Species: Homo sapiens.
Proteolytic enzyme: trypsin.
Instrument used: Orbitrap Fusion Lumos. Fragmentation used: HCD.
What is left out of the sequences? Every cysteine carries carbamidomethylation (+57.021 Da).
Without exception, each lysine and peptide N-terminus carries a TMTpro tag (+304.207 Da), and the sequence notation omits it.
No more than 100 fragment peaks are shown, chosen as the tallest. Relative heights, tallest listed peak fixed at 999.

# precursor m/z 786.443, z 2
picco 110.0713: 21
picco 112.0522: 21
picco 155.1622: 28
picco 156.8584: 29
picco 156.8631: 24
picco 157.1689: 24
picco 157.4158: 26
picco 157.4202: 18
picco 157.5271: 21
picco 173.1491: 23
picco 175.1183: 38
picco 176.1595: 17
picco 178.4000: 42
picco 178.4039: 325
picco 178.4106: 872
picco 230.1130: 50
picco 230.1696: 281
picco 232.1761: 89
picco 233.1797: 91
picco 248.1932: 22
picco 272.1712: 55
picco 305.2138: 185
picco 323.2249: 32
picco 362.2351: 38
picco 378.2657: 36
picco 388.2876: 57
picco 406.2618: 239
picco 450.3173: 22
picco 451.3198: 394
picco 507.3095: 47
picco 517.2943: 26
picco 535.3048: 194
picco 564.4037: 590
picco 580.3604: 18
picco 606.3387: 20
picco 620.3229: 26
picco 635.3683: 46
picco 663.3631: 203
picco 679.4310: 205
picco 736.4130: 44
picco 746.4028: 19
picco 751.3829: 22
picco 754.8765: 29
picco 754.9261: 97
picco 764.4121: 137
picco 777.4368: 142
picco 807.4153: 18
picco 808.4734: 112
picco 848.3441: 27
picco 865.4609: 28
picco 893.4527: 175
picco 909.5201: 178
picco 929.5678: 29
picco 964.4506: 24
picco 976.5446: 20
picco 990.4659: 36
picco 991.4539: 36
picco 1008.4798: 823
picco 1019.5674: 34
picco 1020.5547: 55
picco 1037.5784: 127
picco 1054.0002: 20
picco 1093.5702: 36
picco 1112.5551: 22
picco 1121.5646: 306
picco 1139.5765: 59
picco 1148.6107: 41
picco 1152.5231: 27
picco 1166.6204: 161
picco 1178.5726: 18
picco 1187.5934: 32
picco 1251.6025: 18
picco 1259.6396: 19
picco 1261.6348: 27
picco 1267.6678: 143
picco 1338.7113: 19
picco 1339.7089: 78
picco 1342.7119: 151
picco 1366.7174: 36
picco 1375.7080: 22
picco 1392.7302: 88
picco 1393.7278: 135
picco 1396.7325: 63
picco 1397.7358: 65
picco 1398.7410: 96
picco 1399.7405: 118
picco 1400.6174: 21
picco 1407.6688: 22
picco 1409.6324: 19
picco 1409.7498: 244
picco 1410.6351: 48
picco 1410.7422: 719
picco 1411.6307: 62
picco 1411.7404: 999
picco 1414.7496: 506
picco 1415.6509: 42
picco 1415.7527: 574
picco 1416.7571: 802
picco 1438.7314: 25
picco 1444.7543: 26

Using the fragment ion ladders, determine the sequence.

In neutral form, the 2+ precursor at m/z 786.443 has a mass of 1570.871 Da.

y series | from C-terminus | start H2O + H+ (19.018):
y1 451.3198: +432.3020 = K(+304.21)
y2 564.4037: +113.0839 = L/I
y3 679.4310: +115.0273 = D
y4 808.4734: +129.0424 = E
y5 909.5201: +101.0467 = T
y6 1037.5784: +128.0583 = Q
y7 1166.6204: +129.0420 = E
Step from the final y ion to the whole peptide (MH+): 405.26 = T with the terminal +304.21

b ions in order from the N-terminus, measured from a proton (1.007):
b1 406.2618: +405.2545 = T with the terminal +304.21
b2 535.3048: +129.0430 = E
b3 663.3631: +128.0583 = Q
b4 764.4121: +101.0490 = T
b5 893.4527: +129.0406 = E
b6 1008.4798: +115.0271 = D
b7 1121.5646: +113.0848 = L/I
From the end of the b ladder to the whole peptide (MH+, less water): 432.30 = K(+304.21)

The matched sequence, TEQTEDLK, has a theoretical mass of 1570.870 Da. Telling L from I takes more than these masses.

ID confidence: 99%
Peak identities:
| m/z | ion |
|---|---|
| 1008.48 | b6 |
| 564.40 | y2 |
| 451.32 | y1 |
| 1121.56 | b7 |
| 406.26 | b1 |
| 679.43 | y3 |
| 663.36 | b3 |
| 535.30 | b2 |
| 305.21 | intact tag |
| 909.52 | y5 |
| 893.45 | b5 |
| 1166.62 | y7 |
| 777.44 | precursor-H2O²⁺ |
| 764.41 | b4 |
| 1037.58 | y6 |
| 808.47 | y4 |
| 1020.55 | y6-NH3 |
| 507.31 | a2 |
| 635.37 | a3 |
| 736.41 | a4 |
| 1148.61 | y7-H2O |
| 378.27 | a1 |
| 991.45 | b6-NH3 |
| 1093.57 | a7 |
| 990.47 | b6-H2O |
| 1019.57 | y6-H2O |
| 865.46 | a5 |
| 517.29 | b2-H2O |
| 746.40 | b4-H2O |